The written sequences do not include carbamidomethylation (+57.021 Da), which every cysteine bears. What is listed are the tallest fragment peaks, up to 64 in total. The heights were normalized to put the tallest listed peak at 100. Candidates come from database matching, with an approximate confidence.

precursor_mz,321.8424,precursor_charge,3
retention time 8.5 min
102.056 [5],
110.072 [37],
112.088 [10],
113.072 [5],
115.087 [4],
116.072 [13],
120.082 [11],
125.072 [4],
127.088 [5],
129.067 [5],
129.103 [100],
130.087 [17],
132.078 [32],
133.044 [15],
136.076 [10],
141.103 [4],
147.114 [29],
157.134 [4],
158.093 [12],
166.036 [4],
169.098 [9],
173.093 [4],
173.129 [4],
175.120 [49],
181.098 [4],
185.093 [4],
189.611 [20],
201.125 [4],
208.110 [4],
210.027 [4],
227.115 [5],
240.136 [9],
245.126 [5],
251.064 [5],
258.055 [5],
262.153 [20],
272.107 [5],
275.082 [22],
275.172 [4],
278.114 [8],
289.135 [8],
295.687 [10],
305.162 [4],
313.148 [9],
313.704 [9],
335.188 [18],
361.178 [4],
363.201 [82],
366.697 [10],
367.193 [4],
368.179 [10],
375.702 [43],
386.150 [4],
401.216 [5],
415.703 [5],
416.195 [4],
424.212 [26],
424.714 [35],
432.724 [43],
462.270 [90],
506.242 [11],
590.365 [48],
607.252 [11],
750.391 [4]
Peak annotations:
462.270 → y4
363.201 → y3
175.120 → y1
590.365 → y5
432.724 → y7^2+
375.702 → y6^2+
424.212 → y7-NH3^2+
275.082 → internal-NC
262.153 → y2
133.044 → C(cam) immonium
158.093 → y1-NH3
295.687 → y5^2+
366.697 → y6-H2O^2+
112.088 → R-NH3 immonium
289.135 → internal-CK
245.126 → y2-NH3
201.125 → internal-VT
367.193 → y6-NH3^2+
173.129 → internal-VT-CO
750.391 → y6
Ranked matches:
1) VNCKVTSR [99%]
Elemental formula: C38H70N14O13S
Calculated monoisotopic mass: 962.4967 Da
Precursor error: +8.9 ppm
Explained intensity: 50%
Bonds covered: 7 of 7
Taxon: Homo sapiens
Residues the ladder does not order: none

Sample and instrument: Origin (species): Homo sapiens. Enzyme used for proteolysis: trypsin. Fragmentation type: HCD.